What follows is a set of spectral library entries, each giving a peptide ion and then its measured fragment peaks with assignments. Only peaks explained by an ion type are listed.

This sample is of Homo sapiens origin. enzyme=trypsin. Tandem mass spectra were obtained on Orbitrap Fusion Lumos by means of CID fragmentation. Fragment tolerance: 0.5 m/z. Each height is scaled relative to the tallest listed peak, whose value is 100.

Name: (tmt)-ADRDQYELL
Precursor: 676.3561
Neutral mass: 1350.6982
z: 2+
mz	Int. %	Ion
344.2	11	b4++
416.3	13	b2
554.3	100	b3-H2O or b7++
572.3	2	b3
610.8	74	b8++
647.3	2	y5-H2O
659.5	6	a4
667.5	21	precursor-H2O++
687.3	8	b4
688.3	2	b4 isotope
798.4	10	b5-NH3
799.3	2	b5-NH3 isotope
815.4	2	b5
936.6	14	y7
961.5	3	b6-NH3
1090.5	7	b7-NH3
1091.5	2	b7-NH3 isotope
1107.6	14	b7
Probability correct: 99%

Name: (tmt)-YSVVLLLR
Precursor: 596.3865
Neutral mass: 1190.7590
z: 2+
mz	Int. %	Ion
175.0	10	y1
271.2	17	y2-NH3
365.3	16	a1
393.2	21	b1
452.1	6	a2
480.2	14	b2
514.3	4	y4
579.2	48	b3
580.3	4	b3 isotope
587.4	40	precursor-H2O++
613.3	17	y5
678.3	56	b4
712.4	16	y6
791.5	100	b5
799.5	58	y7
800.5	7	y7 isotope
904.5	86	b6
905.7	7	b6 isotope
1017.6	32	b7
1018.4	10	b7 isotope
Probability correct: 99%